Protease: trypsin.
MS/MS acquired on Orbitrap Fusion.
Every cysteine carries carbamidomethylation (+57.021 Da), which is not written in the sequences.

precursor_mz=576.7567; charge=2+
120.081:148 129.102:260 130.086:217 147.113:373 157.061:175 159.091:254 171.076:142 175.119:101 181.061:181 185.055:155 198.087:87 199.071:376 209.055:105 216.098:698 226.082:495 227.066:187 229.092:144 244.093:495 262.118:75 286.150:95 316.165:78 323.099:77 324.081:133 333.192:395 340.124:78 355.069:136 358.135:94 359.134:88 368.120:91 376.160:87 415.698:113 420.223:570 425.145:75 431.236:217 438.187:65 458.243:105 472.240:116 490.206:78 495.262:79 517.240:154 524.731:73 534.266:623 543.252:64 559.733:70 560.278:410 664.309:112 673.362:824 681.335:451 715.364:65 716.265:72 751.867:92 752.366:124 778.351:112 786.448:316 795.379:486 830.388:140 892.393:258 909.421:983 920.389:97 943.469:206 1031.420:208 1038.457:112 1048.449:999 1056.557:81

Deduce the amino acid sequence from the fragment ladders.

For precursor m/z 576.7567 and charge 2+: neutral mass 1151.499 Da.

y-ion series, C-terminus onward, starting at 19.018 (water plus a proton):
y1 147.113: +128.095 = K
y2 333.192: +186.079 = W
y3 420.223: +87.031 = S
y4 534.266: +114.043 = N
y5 681.335: +147.069 = F
y6 795.379: +114.044 = N
y7 909.421: +114.042 = N
y8 1038.457: +129.036 = E
Last y ion to whole peptide (MH+): 114.05 = N

With a proton (1.007) as the starting point, the b ladder from the N-terminus reads:
b2 244.093: +243.086 = a gap that may be D + Q, or E + N, or G + W (this step gives no order)
b3 358.135: +114.042 = N

The matching sequence is NENNFNSWK, which has a calculated mass of 1151.500 Da.

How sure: 0.99
Assigned peaks: 147.113: y(1), 333.192: y(2), 420.223: y(3), 534.266: y(4), 681.335: y(5), 795.379: y(6), 909.421: y(7), 1038.457: y(8), 244.093: b(2), 358.135: b(3), 129.102: y(1)-H2O, 130.086: y(1)-NH3, 316.165: y(2)-NH3, 517.240: y(4)-NH3, 664.309: y(5)-NH3, 778.351: y(6)-NH3, 892.393: y(7)-NH3, 226.082: b(2)-H2O, 227.066: b(2)-NH3, 340.124: b(3)-H2O, 716.265: b(6)-NH3, 216.098: a(2), 229.092: int(NN), 262.118: int(NF), 376.160: int(NNF), 490.206: int(NNFN), 120.081: imm F, 159.091: imm W
Likely interfering peptide: KEKEEADLLLEQQR (3+), giving 175.119: y(1), 431.236: y(3), 560.278: y(4), 673.362: y(5), 715.364: b(6), 786.448: y(6), 830.388: b(7), 943.469: b(8), 1056.557: b(9)